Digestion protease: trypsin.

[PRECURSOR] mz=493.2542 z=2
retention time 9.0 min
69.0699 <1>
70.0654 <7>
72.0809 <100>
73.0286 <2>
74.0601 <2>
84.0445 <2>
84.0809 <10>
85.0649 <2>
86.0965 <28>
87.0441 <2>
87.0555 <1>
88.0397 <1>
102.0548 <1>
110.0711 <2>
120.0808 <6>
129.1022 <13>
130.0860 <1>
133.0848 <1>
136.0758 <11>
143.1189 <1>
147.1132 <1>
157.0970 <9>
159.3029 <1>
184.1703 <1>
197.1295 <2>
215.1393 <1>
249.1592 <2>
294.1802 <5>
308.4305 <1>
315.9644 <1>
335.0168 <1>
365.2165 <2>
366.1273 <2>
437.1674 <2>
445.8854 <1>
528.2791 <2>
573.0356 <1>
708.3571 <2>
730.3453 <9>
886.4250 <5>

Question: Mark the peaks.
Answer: {"y1+": 147.1132, "y2+": 294.1802, "y3+": 365.2165, "y4+": 528.2791, "y6+": 730.3453, "y8+": 886.4250, "b2+": 157.0970, "y1-NH3+": 130.0860, "a2+": 129.1022, "SDY internal": 366.1273, "SDYA internal": 437.1674, "Imm-V": 72.0809, "Imm-K-NH3": 84.0809, "Imm-D": 88.0397, "Imm-F": 120.0808, "Imm-Y": 136.0758}

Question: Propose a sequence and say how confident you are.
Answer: {"VGVSDYAFK": "very high"}

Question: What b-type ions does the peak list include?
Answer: b2.

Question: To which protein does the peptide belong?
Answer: Iron(III) ABC transporter periplasmic iron-binding protein (CeuE) (BCM300_01601, A0A238GXA7, Helicobacter pylori), residues 73 to 81; the same sequence is also encoded elsewhere (other genes: 30).